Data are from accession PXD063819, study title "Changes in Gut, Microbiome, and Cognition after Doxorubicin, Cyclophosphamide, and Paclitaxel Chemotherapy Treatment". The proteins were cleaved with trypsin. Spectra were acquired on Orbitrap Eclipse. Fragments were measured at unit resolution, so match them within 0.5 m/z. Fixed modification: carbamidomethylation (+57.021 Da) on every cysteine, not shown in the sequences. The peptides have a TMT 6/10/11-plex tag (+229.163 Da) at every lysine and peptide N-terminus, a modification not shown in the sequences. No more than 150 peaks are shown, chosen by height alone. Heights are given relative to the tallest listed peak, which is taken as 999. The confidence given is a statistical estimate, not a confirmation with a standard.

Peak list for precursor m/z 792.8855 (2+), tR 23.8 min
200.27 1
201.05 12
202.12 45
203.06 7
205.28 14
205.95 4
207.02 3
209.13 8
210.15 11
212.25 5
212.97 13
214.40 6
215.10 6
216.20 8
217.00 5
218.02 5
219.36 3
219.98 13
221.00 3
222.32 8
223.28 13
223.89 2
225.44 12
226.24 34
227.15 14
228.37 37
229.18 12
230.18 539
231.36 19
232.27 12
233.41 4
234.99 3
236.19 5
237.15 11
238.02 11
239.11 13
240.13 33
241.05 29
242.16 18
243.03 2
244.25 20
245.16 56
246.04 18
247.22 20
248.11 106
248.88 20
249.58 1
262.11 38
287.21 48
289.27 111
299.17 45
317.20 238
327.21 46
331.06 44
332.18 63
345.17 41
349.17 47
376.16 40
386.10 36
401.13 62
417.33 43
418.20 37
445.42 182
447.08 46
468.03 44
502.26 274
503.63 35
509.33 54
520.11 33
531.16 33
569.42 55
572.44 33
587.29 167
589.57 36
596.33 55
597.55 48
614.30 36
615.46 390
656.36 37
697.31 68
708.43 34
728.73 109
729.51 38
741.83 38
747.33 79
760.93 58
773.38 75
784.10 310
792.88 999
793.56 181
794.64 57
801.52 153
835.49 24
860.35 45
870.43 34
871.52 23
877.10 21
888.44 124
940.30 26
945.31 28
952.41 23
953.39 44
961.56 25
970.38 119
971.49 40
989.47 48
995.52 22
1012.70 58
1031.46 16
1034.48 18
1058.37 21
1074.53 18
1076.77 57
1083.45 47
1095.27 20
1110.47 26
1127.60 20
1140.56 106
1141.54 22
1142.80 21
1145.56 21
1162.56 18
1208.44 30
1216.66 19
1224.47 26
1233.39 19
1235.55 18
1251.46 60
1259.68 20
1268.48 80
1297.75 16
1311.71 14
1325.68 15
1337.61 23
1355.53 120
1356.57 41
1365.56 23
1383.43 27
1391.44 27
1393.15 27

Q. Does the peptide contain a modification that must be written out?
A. Modifications to report: none.

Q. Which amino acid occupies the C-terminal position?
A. Arginine (R).

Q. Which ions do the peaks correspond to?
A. 245.16: y2-NH3+, 262.11: y2+, 289.27: a1+, 317.20: b1+, 332.18: y3-NH3+, 349.17: y3+, 417.33: a2+, 445.42: b2+, 502.26: b3+, 509.33: y4+, 587.29: a4+, 596.33: y5+, 615.46: b4+, 697.31: y6+, 773.38: a5+, 784.10: parent-H2O++, 801.52: b5+, 870.43: b6-H2O+, 888.44: b6+, 952.41: y8-H2O+, 953.39: y8-NH3+, 961.56: a7+, 970.38: y8+, 989.47: b7+, 1083.45: y9+, 1140.56: y10+, 1141.54: y10+ iso1, 1251.46: y11-NH3+, 1268.48: y11+

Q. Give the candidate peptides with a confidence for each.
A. SQGLWSTSCSSR (99%)